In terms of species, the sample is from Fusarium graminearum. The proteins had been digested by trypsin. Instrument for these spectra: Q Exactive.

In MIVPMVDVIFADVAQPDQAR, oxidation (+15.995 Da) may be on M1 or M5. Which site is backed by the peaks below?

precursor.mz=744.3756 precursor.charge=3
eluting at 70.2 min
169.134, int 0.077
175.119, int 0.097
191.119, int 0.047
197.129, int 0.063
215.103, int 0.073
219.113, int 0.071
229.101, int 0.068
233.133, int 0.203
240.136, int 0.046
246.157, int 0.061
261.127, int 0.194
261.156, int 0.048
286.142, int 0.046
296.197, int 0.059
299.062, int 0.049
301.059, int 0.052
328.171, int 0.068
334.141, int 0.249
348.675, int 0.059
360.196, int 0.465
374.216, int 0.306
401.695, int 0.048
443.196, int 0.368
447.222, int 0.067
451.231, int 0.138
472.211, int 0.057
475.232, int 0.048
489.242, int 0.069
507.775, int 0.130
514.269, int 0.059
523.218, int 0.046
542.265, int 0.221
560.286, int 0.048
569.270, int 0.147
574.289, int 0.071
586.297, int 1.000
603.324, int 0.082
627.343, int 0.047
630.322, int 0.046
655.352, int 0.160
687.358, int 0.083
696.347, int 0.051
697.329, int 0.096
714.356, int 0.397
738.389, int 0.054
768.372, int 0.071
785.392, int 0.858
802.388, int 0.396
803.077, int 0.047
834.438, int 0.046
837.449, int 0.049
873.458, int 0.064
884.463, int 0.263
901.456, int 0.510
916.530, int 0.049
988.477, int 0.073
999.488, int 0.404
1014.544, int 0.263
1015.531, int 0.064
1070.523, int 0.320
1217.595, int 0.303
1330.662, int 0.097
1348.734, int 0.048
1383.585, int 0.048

M1 bears the modification, and the peptide is M[Oxidation]IVPMVDVIFADVAQPDQAR. When tested against b2 at 261.127 and b3 at 360.196, the placement at M1 holds and the placement at M5 does not.

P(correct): 0.99
What each peak is: 175.119 = y1, 191.119 = internal-FA-CO, 197.129 = b2-CH4SO, 215.103 = internal-VD, 219.113 = internal-FA, 229.101 = internal-PM, 233.133 = a2, 246.157 = y2, 261.127 = b2, 286.142 = internal-ADV, 296.197 = b3-CH4SO, 328.171 = internal-VPM, 334.141 = internal-FAD, 348.675 = y6-H2O²⁺, 360.196 = b3, 374.216 = y3, 443.196 = internal-PMVD, 447.222 = internal-IFAD, 472.211 = y4-NH3, 489.242 = y4, 542.265 = internal-PMVDV, 569.270 = y5-NH3, 586.297 = y5, 655.352 = internal-PMVDVI, 687.358 = b6, 696.347 = y6-H2O, 697.329 = y6-NH3, 714.356 = y6, 738.389 = b7-CH4SO, 768.372 = y7-NH3, 785.392 = y7, 802.388 = b7, 873.458 = a8, 884.463 = y8, 901.456 = b8, 999.488 = y9, 1014.544 = b9, 1070.523 = y10, 1217.595 = y11